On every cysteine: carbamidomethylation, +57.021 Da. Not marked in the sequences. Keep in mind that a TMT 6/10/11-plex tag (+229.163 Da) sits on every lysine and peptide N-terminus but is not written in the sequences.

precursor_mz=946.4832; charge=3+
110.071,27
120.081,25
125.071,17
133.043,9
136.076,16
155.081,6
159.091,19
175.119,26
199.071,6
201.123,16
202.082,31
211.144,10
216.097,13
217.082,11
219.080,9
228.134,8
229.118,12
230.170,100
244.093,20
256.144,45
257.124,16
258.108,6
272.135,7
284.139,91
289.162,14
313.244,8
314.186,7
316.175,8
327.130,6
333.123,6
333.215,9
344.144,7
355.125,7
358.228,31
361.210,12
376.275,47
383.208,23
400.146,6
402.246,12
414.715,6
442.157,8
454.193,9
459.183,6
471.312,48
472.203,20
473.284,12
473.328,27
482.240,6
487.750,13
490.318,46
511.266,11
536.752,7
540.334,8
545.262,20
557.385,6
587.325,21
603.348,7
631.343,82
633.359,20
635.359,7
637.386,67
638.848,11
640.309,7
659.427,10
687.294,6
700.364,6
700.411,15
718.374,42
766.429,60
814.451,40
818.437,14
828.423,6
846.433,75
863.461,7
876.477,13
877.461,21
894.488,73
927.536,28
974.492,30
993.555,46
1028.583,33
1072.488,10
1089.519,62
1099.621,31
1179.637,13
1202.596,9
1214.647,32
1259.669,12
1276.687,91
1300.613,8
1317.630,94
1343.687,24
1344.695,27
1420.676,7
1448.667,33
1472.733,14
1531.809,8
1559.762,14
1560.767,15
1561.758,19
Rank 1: QLCSQQDLDMLPWVQEFNK
Est. probability: 0.99
Could also be: n/a
PTMs: only the fixed ones; Monoisotopic mass: 2836.4294 Da; Precursor error: -0.6 ppm; Cleavages seen: 18 of 18; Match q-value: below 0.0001; Protein's organism: Mus musculus; Neutral mass: 2836.428 Da; Residues whose order the peaks leave open: none
Peak annotations:
| m/z | ion |
|---|---|
| 376.275 | y1 |
| 490.318 | y2 |
| 637.386 | y3 |
| 766.429 | y4 |
| 894.488 | y5 |
| 993.555 | y6 |
| 1179.637 | y7 |
| 1276.687 | y8 |
| 638.848 | y8^2+ |
| 358.228 | b1 |
| 471.312 | b2 |
| 631.343 | b3 |
| 718.374 | b4 |
| 846.433 | b5 |
| 974.492 | b6 |
| 1089.519 | b7 |
| 1202.596 | b8 |
| 1317.630 | b9 |
| 1448.667 | b10 |
| 1561.758 | b11 |
| 876.477 | y5-18 |
| 877.461 | y5-17 |
| 1259.669 | y8-17 |
| 700.364 | b4-18 |
| 828.423 | b5-18 |
| 1072.488 | b7-17 |
| 1300.613 | b9-17 |
| 603.348 | a3 |
| 818.437 | a5 |
| 1420.676 | a10 |
| 201.123 | internal DL-28 |
| 211.144 | internal LP |
| 216.097 | internal SQ |
| 228.134 | internal VQ |
| 229.118 | internal DL |
| 244.093 | internal QD |
| 256.144 | internal PW-28 |
| 257.124 | internal QQ |
| 258.108 | internal QE |
| 284.139 | internal PW |
| 344.144 | internal DLD |
| 383.208 | internal PWV |
| 459.183 | internal SQQD |
| 472.203 | internal QDLD |
| 511.266 | internal PWVQ |
| 640.309 | internal PWVQE |
| 120.081 | imm(F) |
| 133.043 | imm(C(cam)) |
| 159.091 | imm(W) |
| 230.170 | tag ion |

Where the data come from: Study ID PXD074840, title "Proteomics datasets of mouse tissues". The analysed material came from Mus musculus. Sample details: strain: C57BL/6N; sex: male and female mixed in TMT set. Proteolysis: trypsin. Instrument: Orbitrap Exploris 240, HCD.